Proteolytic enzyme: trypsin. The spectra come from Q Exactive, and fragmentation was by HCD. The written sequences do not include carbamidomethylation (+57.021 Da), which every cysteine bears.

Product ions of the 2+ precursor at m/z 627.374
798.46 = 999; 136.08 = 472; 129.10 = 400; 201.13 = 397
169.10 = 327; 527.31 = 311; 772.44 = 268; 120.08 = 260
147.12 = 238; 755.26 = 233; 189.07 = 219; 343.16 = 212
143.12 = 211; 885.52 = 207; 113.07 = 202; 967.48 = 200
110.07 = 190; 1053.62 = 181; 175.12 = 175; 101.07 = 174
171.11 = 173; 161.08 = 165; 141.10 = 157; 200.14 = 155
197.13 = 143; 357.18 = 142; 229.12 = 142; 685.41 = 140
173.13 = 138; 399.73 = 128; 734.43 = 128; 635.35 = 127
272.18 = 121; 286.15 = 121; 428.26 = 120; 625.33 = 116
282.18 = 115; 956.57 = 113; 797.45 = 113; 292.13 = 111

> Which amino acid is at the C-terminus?
R (arginine).

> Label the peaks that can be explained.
{"y1": 175.12, "y2": 272.18, "y6": 685.41, "y7": 772.44, "y8": 885.52, "y9": 956.57, "y10": 1053.62, "y10(2+)": 527.31, "b2": 201.13, "a2": 173.13, "int PAL": 282.18}

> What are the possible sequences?
VTPALSSNVLPR [0.99]

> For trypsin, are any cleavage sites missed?
Count: 0.

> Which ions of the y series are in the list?
y1, y2, y6, y7, y8, y9 and y10.